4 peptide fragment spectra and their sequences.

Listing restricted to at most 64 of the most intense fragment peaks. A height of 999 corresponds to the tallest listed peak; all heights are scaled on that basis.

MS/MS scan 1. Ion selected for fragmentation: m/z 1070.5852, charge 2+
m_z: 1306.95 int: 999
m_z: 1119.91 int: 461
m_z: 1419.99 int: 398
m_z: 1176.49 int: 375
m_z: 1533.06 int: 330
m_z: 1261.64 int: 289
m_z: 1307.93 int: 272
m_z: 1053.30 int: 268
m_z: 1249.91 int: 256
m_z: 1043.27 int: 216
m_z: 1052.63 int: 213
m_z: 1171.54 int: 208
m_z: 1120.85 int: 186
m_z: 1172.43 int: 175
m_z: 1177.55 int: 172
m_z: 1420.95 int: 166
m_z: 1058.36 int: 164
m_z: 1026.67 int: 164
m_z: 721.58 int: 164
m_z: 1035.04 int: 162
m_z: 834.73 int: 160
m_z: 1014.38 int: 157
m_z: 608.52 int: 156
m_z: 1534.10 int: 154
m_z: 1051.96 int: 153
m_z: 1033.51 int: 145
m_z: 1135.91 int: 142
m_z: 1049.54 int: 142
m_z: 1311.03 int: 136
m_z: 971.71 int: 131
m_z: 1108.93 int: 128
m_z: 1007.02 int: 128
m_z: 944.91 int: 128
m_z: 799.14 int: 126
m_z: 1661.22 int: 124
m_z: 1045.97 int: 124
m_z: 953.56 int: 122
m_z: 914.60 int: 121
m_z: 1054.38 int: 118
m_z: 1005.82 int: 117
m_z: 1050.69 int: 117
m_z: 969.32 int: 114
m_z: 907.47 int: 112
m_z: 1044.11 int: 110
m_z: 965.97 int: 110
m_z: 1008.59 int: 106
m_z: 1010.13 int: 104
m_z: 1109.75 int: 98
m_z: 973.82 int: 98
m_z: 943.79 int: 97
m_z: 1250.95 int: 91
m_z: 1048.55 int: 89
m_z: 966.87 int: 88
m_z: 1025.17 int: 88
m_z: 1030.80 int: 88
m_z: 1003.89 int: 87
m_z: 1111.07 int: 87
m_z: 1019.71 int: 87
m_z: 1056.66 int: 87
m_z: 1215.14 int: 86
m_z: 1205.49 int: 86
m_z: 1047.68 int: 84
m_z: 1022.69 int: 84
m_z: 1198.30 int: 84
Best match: LPVGLQLIGNAFEEEELLR - strong, 90%
Modifications: none | Calculated monoisotopic mass: 2139.1576 Da | Intensity explained: 36% | Bond coverage: 8 of 18
Assignments:
m_z: 1306.95 int: 999 ion: y11
m_z: 1119.91 int: 461 ion: none
m_z: 1419.99 int: 398 ion: y12
m_z: 1176.49 int: 375 ion: none
m_z: 1533.06 int: 330 ion: y13
m_z: 1261.64 int: 289 ion: none
m_z: 1307.93 int: 272 ion: y11 13C
m_z: 1053.30 int: 268 ion: none
m_z: 1249.91 int: 256 ion: y10
m_z: 1043.27 int: 216 ion: none
m_z: 1052.63 int: 213 ion: none
m_z: 1171.54 int: 208 ion: none
m_z: 1120.85 int: 186 ion: none
m_z: 1172.43 int: 175 ion: none
m_z: 1177.55 int: 172 ion: none
m_z: 1420.95 int: 166 ion: y12 13C
m_z: 1058.36 int: 164 ion: none
m_z: 1026.67 int: 164 ion: none
m_z: 721.58 int: 164 ion: b7
m_z: 1035.04 int: 162 ion: none
m_z: 834.73 int: 160 ion: b8
m_z: 1014.38 int: 157 ion: y18++
m_z: 608.52 int: 156 ion: b6
m_z: 1534.10 int: 154 ion: y13 13C
m_z: 1051.96 int: 153 ion: none
m_z: 1033.51 int: 145 ion: none
m_z: 1135.91 int: 142 ion: y9
m_z: 1049.54 int: 142 ion: none
m_z: 1311.03 int: 136 ion: none
m_z: 971.71 int: 131 ion: none
m_z: 1108.93 int: 128 ion: none
m_z: 1007.02 int: 128 ion: none
m_z: 944.91 int: 128 ion: none
m_z: 799.14 int: 126 ion: none
m_z: 1661.22 int: 124 ion: y14
m_z: 1045.97 int: 124 ion: none
m_z: 953.56 int: 122 ion: none
m_z: 914.60 int: 121 ion: none
m_z: 1054.38 int: 118 ion: none
m_z: 1005.82 int: 117 ion: b10
m_z: 1050.69 int: 117 ion: none
m_z: 969.32 int: 114 ion: none
m_z: 907.47 int: 112 ion: none
m_z: 1044.11 int: 110 ion: none
m_z: 965.97 int: 110 ion: y17++
m_z: 1008.59 int: 106 ion: none
m_z: 1010.13 int: 104 ion: none
m_z: 1109.75 int: 98 ion: none
m_z: 973.82 int: 98 ion: none
m_z: 943.79 int: 97 ion: none
m_z: 1250.95 int: 91 ion: y10 13C
m_z: 1048.55 int: 89 ion: none
m_z: 966.87 int: 88 ion: none
m_z: 1025.17 int: 88 ion: none
m_z: 1030.80 int: 88 ion: none
m_z: 1003.89 int: 87 ion: none
m_z: 1111.07 int: 87 ion: none
m_z: 1019.71 int: 87 ion: none
m_z: 1056.66 int: 87 ion: none
m_z: 1215.14 int: 86 ion: none
m_z: 1205.49 int: 86 ion: none
m_z: 1047.68 int: 84 ion: y8-NH3
m_z: 1022.69 int: 84 ion: none
m_z: 1198.30 int: 84 ion: none

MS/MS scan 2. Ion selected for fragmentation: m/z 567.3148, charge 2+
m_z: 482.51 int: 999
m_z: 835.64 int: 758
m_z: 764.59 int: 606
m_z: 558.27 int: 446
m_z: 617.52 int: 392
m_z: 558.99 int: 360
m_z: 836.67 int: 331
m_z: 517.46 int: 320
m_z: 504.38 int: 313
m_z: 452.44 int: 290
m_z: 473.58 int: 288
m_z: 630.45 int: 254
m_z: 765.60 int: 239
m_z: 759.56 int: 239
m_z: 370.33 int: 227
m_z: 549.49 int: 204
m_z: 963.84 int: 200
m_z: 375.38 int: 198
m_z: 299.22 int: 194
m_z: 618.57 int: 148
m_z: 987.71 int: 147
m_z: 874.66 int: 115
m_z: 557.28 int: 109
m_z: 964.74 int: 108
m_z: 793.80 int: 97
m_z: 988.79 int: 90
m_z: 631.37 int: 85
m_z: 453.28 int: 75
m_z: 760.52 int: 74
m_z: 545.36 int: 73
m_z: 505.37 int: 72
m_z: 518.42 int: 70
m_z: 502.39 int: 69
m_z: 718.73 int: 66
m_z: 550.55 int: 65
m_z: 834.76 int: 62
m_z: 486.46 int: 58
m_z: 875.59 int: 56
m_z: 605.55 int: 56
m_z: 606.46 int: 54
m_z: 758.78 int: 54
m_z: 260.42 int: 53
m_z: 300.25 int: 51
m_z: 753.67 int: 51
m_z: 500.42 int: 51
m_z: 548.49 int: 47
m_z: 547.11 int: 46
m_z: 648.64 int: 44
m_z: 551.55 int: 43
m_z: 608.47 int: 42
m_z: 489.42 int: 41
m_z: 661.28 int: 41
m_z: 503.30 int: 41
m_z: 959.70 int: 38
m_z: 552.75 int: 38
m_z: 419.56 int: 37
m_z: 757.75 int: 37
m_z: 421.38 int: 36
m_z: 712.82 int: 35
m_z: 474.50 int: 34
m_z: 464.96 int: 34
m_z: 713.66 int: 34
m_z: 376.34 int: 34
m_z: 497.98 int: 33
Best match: GLQAFLEDLK - very strong, 99%
Modifications: none | Calculated monoisotopic mass: 1132.6128 Da | Intensity explained: 75% | Bond coverage: 8 of 9
Assignments:
m_z: 482.51 int: 999 ion: y8++
m_z: 835.64 int: 758 ion: y7
m_z: 764.59 int: 606 ion: y6
m_z: 558.27 int: 446 ion: prec-H2O++
m_z: 617.52 int: 392 ion: y5
m_z: 558.99 int: 360 ion: none
m_z: 836.67 int: 331 ion: y7 13C
m_z: 517.46 int: 320 ion: b5
m_z: 504.38 int: 313 ion: y4
m_z: 452.44 int: 290 ion: none
m_z: 473.58 int: 288 ion: y8-H2O++
m_z: 630.45 int: 254 ion: b6
m_z: 765.60 int: 239 ion: y6 13C
m_z: 759.56 int: 239 ion: b7
m_z: 370.33 int: 227 ion: b4
m_z: 549.49 int: 204 ion: none
m_z: 963.84 int: 200 ion: y8
m_z: 375.38 int: 198 ion: y3
m_z: 299.22 int: 194 ion: b3
m_z: 618.57 int: 148 ion: y5 13C
m_z: 987.71 int: 147 ion: b9
m_z: 874.66 int: 115 ion: b8
m_z: 557.28 int: 109 ion: none
m_z: 964.74 int: 108 ion: y8 13C
m_z: 793.80 int: 97 ion: none
m_z: 988.79 int: 90 ion: b9 13C
m_z: 631.37 int: 85 ion: b6 13C
m_z: 453.28 int: 75 ion: none
m_z: 760.52 int: 74 ion: b7 13C
m_z: 545.36 int: 73 ion: none
m_z: 505.37 int: 72 ion: y4 13C
m_z: 518.42 int: 70 ion: b5 13C
m_z: 502.39 int: 69 ion: none
m_z: 718.73 int: 66 ion: none
m_z: 550.55 int: 65 ion: none
m_z: 834.76 int: 62 ion: none
m_z: 486.46 int: 58 ion: y4-H2O
m_z: 875.59 int: 56 ion: b8 13C
m_z: 605.55 int: 56 ion: none
m_z: 606.46 int: 54 ion: none
m_z: 758.78 int: 54 ion: none
m_z: 260.42 int: 53 ion: y2
m_z: 300.25 int: 51 ion: none
m_z: 753.67 int: 51 ion: none
m_z: 500.42 int: 51 ion: b5-NH3
m_z: 548.49 int: 47 ion: none
m_z: 547.11 int: 46 ion: none
m_z: 648.64 int: 44 ion: none
m_z: 551.55 int: 43 ion: none
m_z: 608.47 int: 42 ion: none
m_z: 489.42 int: 41 ion: a5
m_z: 661.28 int: 41 ion: none
m_z: 503.30 int: 41 ion: none
m_z: 959.70 int: 38 ion: a9
m_z: 552.75 int: 38 ion: none
m_z: 419.56 int: 37 ion: none
m_z: 757.75 int: 37 ion: none
m_z: 421.38 int: 36 ion: none
m_z: 712.82 int: 35 ion: none
m_z: 474.50 int: 34 ion: none
m_z: 464.96 int: 34 ion: none
m_z: 713.66 int: 34 ion: none
m_z: 376.34 int: 34 ion: y3 13C
m_z: 497.98 int: 33 ion: none

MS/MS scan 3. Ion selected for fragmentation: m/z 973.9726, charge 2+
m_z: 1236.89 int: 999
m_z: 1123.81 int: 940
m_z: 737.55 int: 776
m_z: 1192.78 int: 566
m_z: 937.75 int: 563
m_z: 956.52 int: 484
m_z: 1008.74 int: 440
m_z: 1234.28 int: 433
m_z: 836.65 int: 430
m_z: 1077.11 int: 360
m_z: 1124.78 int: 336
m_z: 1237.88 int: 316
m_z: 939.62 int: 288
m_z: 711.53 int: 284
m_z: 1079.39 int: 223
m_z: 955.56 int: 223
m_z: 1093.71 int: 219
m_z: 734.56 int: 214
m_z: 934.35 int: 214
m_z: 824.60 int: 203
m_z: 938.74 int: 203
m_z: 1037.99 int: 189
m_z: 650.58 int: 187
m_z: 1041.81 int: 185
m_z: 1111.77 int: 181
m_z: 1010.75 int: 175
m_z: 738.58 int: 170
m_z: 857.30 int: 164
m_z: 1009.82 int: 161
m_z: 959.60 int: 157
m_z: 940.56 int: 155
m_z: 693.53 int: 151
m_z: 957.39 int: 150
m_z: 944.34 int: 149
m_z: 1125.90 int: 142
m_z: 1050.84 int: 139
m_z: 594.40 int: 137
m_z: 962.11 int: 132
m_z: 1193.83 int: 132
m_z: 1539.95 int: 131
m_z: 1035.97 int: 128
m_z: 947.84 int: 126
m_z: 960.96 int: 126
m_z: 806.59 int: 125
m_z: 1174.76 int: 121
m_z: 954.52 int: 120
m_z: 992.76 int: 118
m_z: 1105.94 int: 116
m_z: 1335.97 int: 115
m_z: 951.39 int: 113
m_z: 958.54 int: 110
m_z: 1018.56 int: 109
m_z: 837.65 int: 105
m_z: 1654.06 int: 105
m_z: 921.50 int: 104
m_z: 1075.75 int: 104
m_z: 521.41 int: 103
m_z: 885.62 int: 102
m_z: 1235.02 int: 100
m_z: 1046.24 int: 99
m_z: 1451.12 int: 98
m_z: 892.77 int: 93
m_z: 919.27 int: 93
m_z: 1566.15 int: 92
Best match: SFFDDVLDATVSELNFK - very strong, 99%
Modifications: none | Calculated monoisotopic mass: 1945.9309 Da | Intensity explained: 62% | Bond coverage: 12 of 16
Assignments:
m_z: 1236.89 int: 999 ion: y11
m_z: 1123.81 int: 940 ion: y10
m_z: 737.55 int: 776 ion: y6
m_z: 1192.78 int: 566 ion: b11-H2O
m_z: 937.75 int: 563 ion: y8
m_z: 956.52 int: 484 ion: none
m_z: 1008.74 int: 440 ion: y9
m_z: 1234.28 int: 433 ion: none
m_z: 836.65 int: 430 ion: y7
m_z: 1077.11 int: 360 ion: none
m_z: 1124.78 int: 336 ion: y10 13C
m_z: 1237.88 int: 316 ion: y11 13C
m_z: 939.62 int: 288 ion: b8
m_z: 711.53 int: 284 ion: b6
m_z: 1079.39 int: 223 ion: none
m_z: 955.56 int: 223 ion: none
m_z: 1093.71 int: 219 ion: b10-H2O
m_z: 734.56 int: 214 ion: none
m_z: 934.35 int: 214 ion: none
m_z: 824.60 int: 203 ion: b7
m_z: 938.74 int: 203 ion: y8 13C
m_z: 1037.99 int: 189 ion: none
m_z: 650.58 int: 187 ion: y5
m_z: 1041.81 int: 185 ion: none
m_z: 1111.77 int: 181 ion: b10
m_z: 1010.75 int: 175 ion: b9
m_z: 738.58 int: 170 ion: y6 13C
m_z: 857.30 int: 164 ion: y15++
m_z: 1009.82 int: 161 ion: y9 13C
m_z: 959.60 int: 157 ion: none
m_z: 940.56 int: 155 ion: b8 13C
m_z: 693.53 int: 151 ion: b6-H2O
m_z: 957.39 int: 150 ion: none
m_z: 944.34 int: 149 ion: none
m_z: 1125.90 int: 142 ion: none
m_z: 1050.84 int: 139 ion: none
m_z: 594.40 int: 137 ion: b5-H2O
m_z: 962.11 int: 132 ion: none
m_z: 1193.83 int: 132 ion: b11-H2O 13C
m_z: 1539.95 int: 131 ion: b14
m_z: 1035.97 int: 128 ion: none
m_z: 947.84 int: 126 ion: none
m_z: 960.96 int: 126 ion: none
m_z: 806.59 int: 125 ion: b7-H2O
m_z: 1174.76 int: 121 ion: none
m_z: 954.52 int: 120 ion: none
m_z: 992.76 int: 118 ion: none
m_z: 1105.94 int: 116 ion: none
m_z: 1335.97 int: 115 ion: y12
m_z: 951.39 int: 113 ion: none
m_z: 958.54 int: 110 ion: none
m_z: 1018.56 int: 109 ion: none
m_z: 837.65 int: 105 ion: y7 13C
m_z: 1654.06 int: 105 ion: b15
m_z: 921.50 int: 104 ion: none
m_z: 1075.75 int: 104 ion: none
m_z: 521.41 int: 103 ion: y4
m_z: 885.62 int: 102 ion: none
m_z: 1235.02 int: 100 ion: none
m_z: 1046.24 int: 99 ion: none
m_z: 1451.12 int: 98 ion: none
m_z: 892.77 int: 93 ion: none
m_z: 919.27 int: 93 ion: none
m_z: 1566.15 int: 92 ion: none

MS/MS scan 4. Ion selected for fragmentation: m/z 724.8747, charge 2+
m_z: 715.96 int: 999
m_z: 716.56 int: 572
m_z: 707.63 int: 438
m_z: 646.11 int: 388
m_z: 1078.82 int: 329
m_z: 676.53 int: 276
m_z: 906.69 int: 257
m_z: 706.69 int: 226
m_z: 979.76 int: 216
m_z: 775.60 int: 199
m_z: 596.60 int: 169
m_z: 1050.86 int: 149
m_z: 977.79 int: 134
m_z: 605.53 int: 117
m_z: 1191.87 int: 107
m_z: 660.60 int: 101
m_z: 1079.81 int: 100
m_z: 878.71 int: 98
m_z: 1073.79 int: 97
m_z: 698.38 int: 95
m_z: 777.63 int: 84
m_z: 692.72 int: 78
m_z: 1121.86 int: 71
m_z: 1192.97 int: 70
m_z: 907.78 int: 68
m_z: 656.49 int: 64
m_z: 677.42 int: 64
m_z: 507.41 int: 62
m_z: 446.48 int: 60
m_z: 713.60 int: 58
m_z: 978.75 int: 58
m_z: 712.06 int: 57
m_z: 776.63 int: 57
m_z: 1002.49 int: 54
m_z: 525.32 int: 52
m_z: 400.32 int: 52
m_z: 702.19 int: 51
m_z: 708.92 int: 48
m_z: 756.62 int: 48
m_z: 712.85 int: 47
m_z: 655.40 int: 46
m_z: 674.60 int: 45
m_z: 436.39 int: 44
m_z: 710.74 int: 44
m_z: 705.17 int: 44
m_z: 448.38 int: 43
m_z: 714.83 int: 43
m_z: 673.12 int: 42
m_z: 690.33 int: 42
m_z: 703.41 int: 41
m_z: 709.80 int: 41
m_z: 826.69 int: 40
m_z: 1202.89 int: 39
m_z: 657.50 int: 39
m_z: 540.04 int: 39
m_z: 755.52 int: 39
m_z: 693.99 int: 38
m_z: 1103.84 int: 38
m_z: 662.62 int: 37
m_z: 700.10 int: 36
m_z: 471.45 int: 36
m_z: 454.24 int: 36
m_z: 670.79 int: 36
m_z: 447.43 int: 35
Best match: EQITAMVASENKK - very strong, 99%
Modifications: none | Calculated monoisotopic mass: 1447.7341 Da | Intensity explained: 47% | Bond coverage: 8 of 12
Assignments:
m_z: 715.96 int: 999 ion: prec-H2O++
m_z: 716.56 int: 572 ion: none
m_z: 707.63 int: 438 ion: none
m_z: 646.11 int: 388 ion: none
m_z: 1078.82 int: 329 ion: y10
m_z: 676.53 int: 276 ion: y6
m_z: 906.69 int: 257 ion: y8
m_z: 706.69 int: 226 ion: none
m_z: 979.76 int: 216 ion: none
m_z: 775.60 int: 199 ion: y7
m_z: 596.60 int: 169 ion: y11++
m_z: 1050.86 int: 149 ion: none
m_z: 977.79 int: 134 ion: y9
m_z: 605.53 int: 117 ion: y5
m_z: 1191.87 int: 107 ion: y11
m_z: 660.60 int: 101 ion: y12++
m_z: 1079.81 int: 100 ion: y10 13C
m_z: 878.71 int: 98 ion: none
m_z: 1073.79 int: 97 ion: none
m_z: 698.38 int: 95 ion: none
m_z: 777.63 int: 84 ion: none
m_z: 692.72 int: 78 ion: none
m_z: 1121.86 int: 71 ion: none
m_z: 1192.97 int: 70 ion: y11 13C
m_z: 907.78 int: 68 ion: y8 13C
m_z: 656.49 int: 64 ion: b6-H2O
m_z: 677.42 int: 64 ion: y6 13C
m_z: 507.41 int: 62 ion: none
m_z: 446.48 int: 60 ion: none
m_z: 713.60 int: 58 ion: none
m_z: 978.75 int: 58 ion: y9 13C
m_z: 712.06 int: 57 ion: none
m_z: 776.63 int: 57 ion: y7 13C
m_z: 1002.49 int: 54 ion: none
m_z: 525.32 int: 52 ion: none
m_z: 400.32 int: 52 ion: none
m_z: 702.19 int: 51 ion: none
m_z: 708.92 int: 48 ion: none
m_z: 756.62 int: 48 ion: b7-NH3
m_z: 712.85 int: 47 ion: none
m_z: 655.40 int: 46 ion: none
m_z: 674.60 int: 45 ion: b6
m_z: 436.39 int: 44 ion: none
m_z: 710.74 int: 44 ion: none
m_z: 705.17 int: 44 ion: none
m_z: 448.38 int: 43 ion: none
m_z: 714.83 int: 43 ion: none
m_z: 673.12 int: 42 ion: none
m_z: 690.33 int: 42 ion: none
m_z: 703.41 int: 41 ion: none
m_z: 709.80 int: 41 ion: none
m_z: 826.69 int: 40 ion: b8-H2O
m_z: 1202.89 int: 39 ion: none
m_z: 657.50 int: 39 ion: none
m_z: 540.04 int: 39 ion: y10++
m_z: 755.52 int: 39 ion: b7-H2O
m_z: 693.99 int: 38 ion: none
m_z: 1103.84 int: 38 ion: none
m_z: 662.62 int: 37 ion: none
m_z: 700.10 int: 36 ion: none
m_z: 471.45 int: 36 ion: none
m_z: 454.24 int: 36 ion: none
m_z: 670.79 int: 36 ion: none
m_z: 447.43 int: 35 ion: none

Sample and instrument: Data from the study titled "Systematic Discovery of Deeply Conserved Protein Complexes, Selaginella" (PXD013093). Sample from Selaginella moellendorffii. Protease used: trypsin. The instrument was Orbitrap Fusion Lumos. Fragments were measured at unit resolution, so match them within 0.5 m/z.